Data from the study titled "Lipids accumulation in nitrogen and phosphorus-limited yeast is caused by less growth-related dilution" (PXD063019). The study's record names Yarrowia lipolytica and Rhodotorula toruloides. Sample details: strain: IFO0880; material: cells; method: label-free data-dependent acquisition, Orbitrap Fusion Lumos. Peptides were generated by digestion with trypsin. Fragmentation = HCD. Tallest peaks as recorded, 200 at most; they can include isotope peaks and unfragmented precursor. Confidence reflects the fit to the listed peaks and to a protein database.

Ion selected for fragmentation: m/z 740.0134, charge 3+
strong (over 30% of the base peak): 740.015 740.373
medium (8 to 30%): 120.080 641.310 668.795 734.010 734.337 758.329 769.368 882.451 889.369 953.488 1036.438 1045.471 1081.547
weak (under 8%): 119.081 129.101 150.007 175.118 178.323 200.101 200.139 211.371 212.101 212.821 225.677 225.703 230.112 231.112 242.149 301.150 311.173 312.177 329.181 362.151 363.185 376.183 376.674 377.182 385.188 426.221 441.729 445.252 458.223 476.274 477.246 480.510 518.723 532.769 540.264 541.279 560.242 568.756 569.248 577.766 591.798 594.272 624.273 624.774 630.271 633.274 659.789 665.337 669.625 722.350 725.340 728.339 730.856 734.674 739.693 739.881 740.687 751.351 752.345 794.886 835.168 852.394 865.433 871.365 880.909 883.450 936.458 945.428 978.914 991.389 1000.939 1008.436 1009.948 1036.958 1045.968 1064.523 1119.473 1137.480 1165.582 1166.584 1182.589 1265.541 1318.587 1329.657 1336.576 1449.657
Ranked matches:
* KAEEGDGAMFTQALQTNNHR - 99%
Modifications: none
Elemental formula: C91H144N30O33S
Calculated monoisotopic mass: 2217.0233 Da
Error: -2.2 ppm
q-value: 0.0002
Precursor neutral mass: 2217.018 Da
Order not shown by the fragments: G7-A8
Peak annotations: parent+++ = 740.02 | y6 = 769.37 | y7 = 882.45 | b9 = 889.37 | y8 = 953.49 | y5 = 641.31 | parent-H2O+++ isotope = 734.34 | b10 = 1036.44 | parent-H2O+++ = 734.01 | b8 = 758.33 | y9 = 1081.55 | b13++ = 668.80 | y19++ = 1045.47 | imm. F = 120.08 | b13 = 1336.58 | b11-H2O++ = 560.24 | y18++ = 1009.95 | y4 = 540.26 | b11 = 1137.48 | y10 = 1182.59 | b11++ = 569.25 | y17++ = 945.43 | y16++ = 880.91 | y6-NH3 = 752.35 | b11-H2O = 1119.47 | y14++ = 794.89 | y10++ = 591.80 | parent-H2O+++ 2nd isotope = 734.67 | y1 = 175.12 | y7++ = 441.73 | b12++ = 633.27 | y2 = 312.18 | internal-TQ = 230.11 | b10++ = 518.72 | b12 = 1265.54 | y12++ = 730.86 | b14 = 1449.66 | b13-H2O++ = 659.79 | y9-NH3 = 1064.52 | y8-NH3 = 936.46 | b6 = 630.27 | a10 = 1008.44 | y7-NH3 = 865.43 | b2 = 200.14 | y8++ = 477.25 | y9++ = 541.28 | internal-TQA = 301.15 | y19-NH3++ = 1036.96 | y3 = 426.22 | y9-NH3++ = 532.77 | b14++ = 725.34 | y11 = 1329.66 | y11++ = 665.34 | y18-H2O++ = 1000.94 | y6-H2O = 751.35 | y7 isotope = 883.45 | b4 = 458.22 | b13-H2O = 1318.59 | y6-NH3++ = 376.67 | b3-H2O = 311.17 | b3 = 329.18 | b9-H2O = 871.37 | y12-NH3++ = 722.35 | y19++ isotope = 1045.97 | internal-LQ = 242.15 | y15++ = 852.39 | y6-H2O++ = 376.18 | y10-NH3 = 1165.58 | internal-QA = 200.10 | internal-TQ-H2O = 212.10 | y6++ = 385.19 | internal-FTQ = 377.18